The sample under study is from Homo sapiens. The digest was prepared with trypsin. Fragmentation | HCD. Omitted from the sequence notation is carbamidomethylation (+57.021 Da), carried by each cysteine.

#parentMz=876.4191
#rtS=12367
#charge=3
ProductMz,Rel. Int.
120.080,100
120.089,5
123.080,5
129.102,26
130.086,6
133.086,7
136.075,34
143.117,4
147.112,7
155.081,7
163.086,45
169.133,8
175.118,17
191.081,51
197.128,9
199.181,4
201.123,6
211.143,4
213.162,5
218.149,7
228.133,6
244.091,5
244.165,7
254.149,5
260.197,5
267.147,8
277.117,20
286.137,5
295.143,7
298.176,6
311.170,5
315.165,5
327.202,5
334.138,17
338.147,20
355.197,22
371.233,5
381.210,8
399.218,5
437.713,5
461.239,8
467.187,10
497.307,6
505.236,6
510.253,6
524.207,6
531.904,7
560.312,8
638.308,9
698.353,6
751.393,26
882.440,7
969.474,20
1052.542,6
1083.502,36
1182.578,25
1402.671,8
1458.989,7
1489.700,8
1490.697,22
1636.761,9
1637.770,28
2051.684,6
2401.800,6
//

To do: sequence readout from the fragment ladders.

The precursor at m/z 876.4191 with charge 3+ has a neutral mass of 2626.235 Da.

From the C-terminus, the y series, with water plus one proton (19.018) as its origin:
y1 147.112: +128.094 = K
y2 218.149: +71.037 = A
y3 381.210: +163.061 = Y
y4 510.253: +129.043 = E
y5 638.308: +128.055 = Q
y6 751.393: +113.085 = L/I
y7 882.440: +131.047 = M
y8 969.474: +87.034 = S
y9 1083.502: +114.028 = N
y10 1182.578: +99.076 = V
y12 1402.671: +220.093 = perhaps G + Y (order unknown)
y13 1489.700: +87.029 = S
y14 1636.761: +147.061 = F
End of the y ladder to MH+: 990.48 = an unassigned stretch

b ladder, starting at 1.007 for a proton, read from the N-terminus:
b1 191.081: +190.074 = F with the terminal +43.01
b2 338.147: +147.066 = F
b3 467.187: +129.040 = E
b4 524.207: +57.020 = G

The complement of y 1636.761 lies 467.28 from b 524.207: an unassigned stretch

These singly charged ions give only part of the sequence: (+43.01)-FFEG[467.28]FS[220.093]VNSMLQEYAK. Mass does not tell L from I, so L stands for either.

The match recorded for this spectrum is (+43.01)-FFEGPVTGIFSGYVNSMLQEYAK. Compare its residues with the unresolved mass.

467.28 = PVTGI (calculated 467.274)
220.093 = GY (calculated 220.085)
Whole peptide: calculated 2626.241 Da, measured 2626.235.

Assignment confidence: 99%
Fragment matches: 147.11: y1, 218.15: y2, 381.21: y3, 510.25: y4, 638.31: y5, 751.39: y6, 882.44: y7, 969.47: y8, 1083.50: y9, 1182.58: y10, 1402.67: y12, 1489.70: y13, 1636.76: y14, 1052.54: y19²⁺, 191.08: b1, 338.15: b2, 467.19: b3, 524.21: b4, 129.10: y1-H2O, 130.09: y1-NH3, 201.12: y2-NH3, 163.09: a1, 155.08: int. GP, 169.13: int. PV-CO, 197.13: int. PV, 254.15: int. GPV, 277.12: int. FE, 298.18: int. PVT, 334.14: int. FEG, 355.20: int. GPVT, 120.08: F immonium, 136.08: Y immonium